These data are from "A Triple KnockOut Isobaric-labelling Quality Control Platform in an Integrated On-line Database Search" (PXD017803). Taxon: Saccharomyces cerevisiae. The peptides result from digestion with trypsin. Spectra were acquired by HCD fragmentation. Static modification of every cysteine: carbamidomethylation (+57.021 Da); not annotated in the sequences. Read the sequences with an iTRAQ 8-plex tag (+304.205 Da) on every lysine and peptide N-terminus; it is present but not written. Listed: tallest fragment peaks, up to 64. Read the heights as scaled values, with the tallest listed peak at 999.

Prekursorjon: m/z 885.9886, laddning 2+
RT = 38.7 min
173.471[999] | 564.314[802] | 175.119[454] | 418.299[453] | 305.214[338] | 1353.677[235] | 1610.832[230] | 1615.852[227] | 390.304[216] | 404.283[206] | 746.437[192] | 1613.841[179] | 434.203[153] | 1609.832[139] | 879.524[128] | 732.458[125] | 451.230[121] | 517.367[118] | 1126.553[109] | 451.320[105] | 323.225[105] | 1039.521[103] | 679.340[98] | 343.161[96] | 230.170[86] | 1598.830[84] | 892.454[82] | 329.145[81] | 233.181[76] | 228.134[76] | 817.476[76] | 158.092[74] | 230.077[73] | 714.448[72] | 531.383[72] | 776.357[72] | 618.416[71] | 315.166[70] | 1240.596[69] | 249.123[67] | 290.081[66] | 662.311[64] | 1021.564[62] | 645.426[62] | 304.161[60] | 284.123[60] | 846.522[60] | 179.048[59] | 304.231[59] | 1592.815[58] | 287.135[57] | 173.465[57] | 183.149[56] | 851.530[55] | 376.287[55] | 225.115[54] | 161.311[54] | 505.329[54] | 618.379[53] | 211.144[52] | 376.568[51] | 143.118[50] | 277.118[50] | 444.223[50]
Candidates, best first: {"ILNSFVNDIFER": "99%"}
Mods: only the fixed ones
Formula: C74[13C]7H127N20[15N]O23
Error: +0.4 ppm
Share of listed intensity explained: 54%
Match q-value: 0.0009
Termini: one end was not made by the enzyme
Stretches of unproven order: V6-N7
Peak identities:
mz,ion
158.092,y1-NH3
175.119,y1
228.134,internal LN
230.077,internal ND
249.123,internal FE-CO
277.118,internal FE
287.135,y2-NH3
304.161,y2
305.214,intact tag
315.166,internal LNS
329.145,internal VND
343.161,internal NDI
390.304,a1
418.299,b1
434.203,y3-NH3
451.230,y3
531.383,b2
564.314,y4
645.426,b3
662.311,y5-NH3
679.340,y5
714.448,b4-H2O
732.458,b4
776.357,y6-NH3
851.530,a5
879.524,b5
892.454,y7
1039.521,y8
1126.553,y9
1240.596,y10
1353.677,y11